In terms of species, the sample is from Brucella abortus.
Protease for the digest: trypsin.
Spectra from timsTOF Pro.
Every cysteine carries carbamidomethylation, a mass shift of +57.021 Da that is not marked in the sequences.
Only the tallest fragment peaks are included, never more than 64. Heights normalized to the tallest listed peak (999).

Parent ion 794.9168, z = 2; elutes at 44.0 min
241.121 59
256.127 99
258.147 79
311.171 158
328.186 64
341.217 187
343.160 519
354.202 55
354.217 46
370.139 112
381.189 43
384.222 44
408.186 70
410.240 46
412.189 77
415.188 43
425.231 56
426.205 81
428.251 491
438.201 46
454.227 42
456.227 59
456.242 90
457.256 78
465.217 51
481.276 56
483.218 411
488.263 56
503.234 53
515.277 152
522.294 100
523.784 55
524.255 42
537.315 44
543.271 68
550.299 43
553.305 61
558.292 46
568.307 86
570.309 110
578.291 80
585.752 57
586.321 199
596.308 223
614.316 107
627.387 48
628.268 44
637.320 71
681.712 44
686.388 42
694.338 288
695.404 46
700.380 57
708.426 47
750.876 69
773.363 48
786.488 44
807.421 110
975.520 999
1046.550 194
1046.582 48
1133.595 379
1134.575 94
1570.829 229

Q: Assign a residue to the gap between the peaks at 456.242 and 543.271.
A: A gap of 87.029 fits serine (S), residue mass 87.032.

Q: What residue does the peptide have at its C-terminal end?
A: Lysine, i.e. K.

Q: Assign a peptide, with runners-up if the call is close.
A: DGLGLSAPAIGDVFEK - firm

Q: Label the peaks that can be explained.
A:
* 522.294 = y4
* 637.320 = y5 +D
* 694.338 = y6 +G
* 807.421 = y7 +I
* 975.520 = y9 +PA
* 488.263 = y9^2+
* 1046.550 = y10 +A
* 523.784 = y10^2+
* 1133.595 = y11 +S
* 343.160 = b4
* 456.242 = b5 +L
* 543.271 = b6 +S
* 614.316 = b7 +A
* 558.292 = y11-H2O^2+
* 700.380 = y14-NH3^2+
* 596.308 = b7-H2O
* 258.147 = a3
* 428.251 = a5
* 586.321 = a7
* 341.217 = internal-GLGL